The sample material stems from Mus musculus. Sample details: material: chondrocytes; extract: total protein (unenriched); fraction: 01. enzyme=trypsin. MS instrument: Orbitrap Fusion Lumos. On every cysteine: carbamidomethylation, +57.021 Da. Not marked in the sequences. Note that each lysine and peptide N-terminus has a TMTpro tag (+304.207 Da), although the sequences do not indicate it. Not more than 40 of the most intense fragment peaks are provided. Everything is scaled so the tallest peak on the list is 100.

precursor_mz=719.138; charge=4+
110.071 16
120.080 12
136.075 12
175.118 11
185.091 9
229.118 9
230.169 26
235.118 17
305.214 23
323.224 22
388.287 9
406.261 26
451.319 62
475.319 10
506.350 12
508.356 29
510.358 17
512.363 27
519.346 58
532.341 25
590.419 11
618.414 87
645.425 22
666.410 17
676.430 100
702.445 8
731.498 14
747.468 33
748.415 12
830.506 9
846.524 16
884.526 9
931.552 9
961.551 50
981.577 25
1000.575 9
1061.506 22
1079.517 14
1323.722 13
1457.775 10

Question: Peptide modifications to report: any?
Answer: Nope.

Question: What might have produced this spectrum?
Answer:
1. TLVIDDPSGNSFVENPHAPQK | confident

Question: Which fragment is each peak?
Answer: imm(H) 110.071, imm(F) 120.080, int PS 185.091, int ID 229.118, int PH 235.118, whole tag 305.214, b1 406.261, y1 451.319, b2 519.346, a3 590.419, b3 618.414, y3 676.430, b4 731.498, y4 747.468, b5 846.524, y5 884.526, b6 961.551, y6 981.577, y9 1323.722

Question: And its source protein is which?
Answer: Zinc finger protein ZPR1 (Zpr1, Q62384), residues 193 to 213.

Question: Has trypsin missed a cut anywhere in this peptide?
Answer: Missed cleavages: none.